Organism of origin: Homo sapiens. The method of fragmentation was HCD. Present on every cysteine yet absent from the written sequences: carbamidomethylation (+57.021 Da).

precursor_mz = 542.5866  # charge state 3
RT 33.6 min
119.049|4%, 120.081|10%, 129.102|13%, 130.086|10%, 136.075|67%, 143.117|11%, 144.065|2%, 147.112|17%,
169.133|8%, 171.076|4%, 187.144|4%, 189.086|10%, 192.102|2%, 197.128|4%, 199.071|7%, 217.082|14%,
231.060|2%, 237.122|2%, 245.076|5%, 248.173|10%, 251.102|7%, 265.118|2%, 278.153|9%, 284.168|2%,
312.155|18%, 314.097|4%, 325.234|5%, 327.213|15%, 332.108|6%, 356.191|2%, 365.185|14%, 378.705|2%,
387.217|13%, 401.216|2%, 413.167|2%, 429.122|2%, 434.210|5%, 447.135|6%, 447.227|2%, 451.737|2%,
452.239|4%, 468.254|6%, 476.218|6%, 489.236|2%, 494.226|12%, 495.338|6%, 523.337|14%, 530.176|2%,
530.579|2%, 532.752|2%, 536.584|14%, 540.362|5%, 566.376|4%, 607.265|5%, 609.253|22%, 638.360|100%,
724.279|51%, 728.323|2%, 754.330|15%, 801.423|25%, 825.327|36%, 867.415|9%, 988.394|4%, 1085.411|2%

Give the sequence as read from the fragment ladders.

The uncharged mass of the precursor at m/z 542.5866 (3+) is 1624.738 Da.

y series (read from the C-terminus; start 19.018, water plus a proton):
y1 147.112: +128.094 = K
y2 278.153: +131.041 = M
y3 365.185: +87.032 = S
y4 494.226: +129.041 = E
y5 609.253: +115.027 = D
y6 724.279: +115.026 = D
y7 825.327: +101.048 = T
y8 988.394: +163.067 = Y
Remaining mass between the last y ion and MH+: 637.35 = an unread stretch

The b ladder begins at 1.007 (a proton) and is read from the N-terminus:
b 327.213: +326.206 = an unread stretch
b 523.337: +196.124 = perhaps P + V (order unknown)
b 638.360: +115.023 = D
b 801.423: +163.063 = Y

These singly charged ions give only part of the sequence: [326.206 Da][196.124 Da]DYTDDESMK.

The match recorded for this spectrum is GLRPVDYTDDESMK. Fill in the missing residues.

GLR weighs 326.207, for the gap of 326.206.
PV weighs 196.121, for the gap of 196.124.
Whole peptide: calculated 1624.740 Da, measured 1624.738.

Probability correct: 99%
Marked peaks: 129.102 is y1-H2O, 130.086 is y1-NH3, 136.075 is Imm-Y, 143.117 is a2, 147.112 is y1, 169.133 is internal-PV-CO, 189.086 is internal-TD-CO, 197.128 is internal-PV, 199.071 is internal-TD-H2O, 217.082 is internal-TD, 231.060 is internal-DD, 237.122 is internal-YT-CO, 245.076 is internal-DE, 265.118 is internal-YT, 278.153 is y2, 312.155 is internal-PVD, 314.097 is internal-TDD-H2O, 327.213 is b3, 332.108 is internal-TDD, 365.185 is y3, 401.216 is b7²⁺, 413.167 is y7²⁺, 447.135 is internal-DDES, 451.737 is b8²⁺, 468.254 is internal-RPVD, 476.218 is y4-H2O, 494.226 is y4, 495.338 is a5, 523.337 is b5, 536.584 is p-H2O³⁺, 609.253 is y5, 638.360 is b6, 724.279 is y6, 728.323 is y12²⁺, 801.423 is b7, 825.327 is y7, 988.394 is y8, 1085.411 is y9-H2O